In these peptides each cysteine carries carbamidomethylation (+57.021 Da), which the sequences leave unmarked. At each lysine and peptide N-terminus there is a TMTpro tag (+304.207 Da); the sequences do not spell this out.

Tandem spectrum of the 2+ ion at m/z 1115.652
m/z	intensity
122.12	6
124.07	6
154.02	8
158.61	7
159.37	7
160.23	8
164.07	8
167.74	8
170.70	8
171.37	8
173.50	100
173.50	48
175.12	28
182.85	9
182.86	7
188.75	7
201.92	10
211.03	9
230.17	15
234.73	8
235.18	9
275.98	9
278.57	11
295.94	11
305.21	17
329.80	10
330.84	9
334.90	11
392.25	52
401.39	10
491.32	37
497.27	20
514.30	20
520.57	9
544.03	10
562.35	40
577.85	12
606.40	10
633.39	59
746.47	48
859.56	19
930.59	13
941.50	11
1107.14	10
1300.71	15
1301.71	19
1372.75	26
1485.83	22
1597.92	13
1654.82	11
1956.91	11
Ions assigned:
  633.39 b4
  392.25 b1
  746.47 b5
  562.35 b3
  491.32 b2
  175.12 y1
  514.30 y4
  497.27 y4-NH3
  1301.71 y12 isotope
  859.56 b6
  305.21 intact tag
  1300.71 y12
  930.59 b7
  1597.92 y15
  1107.14 precursor-NH3 2+
Candidates:
1) SVAALLAGTTEAILTPLER [99%]
Calculated mass: 2229.2905 Da
Bond coverage: 9 of 18
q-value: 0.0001

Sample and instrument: The biological source of the sample is Rattus norvegicus. Recorded for this sample: material: whole brain. Digested with trypsin. The instrument in this experiment was Orbitrap Fusion; ions were fragmented by HCD.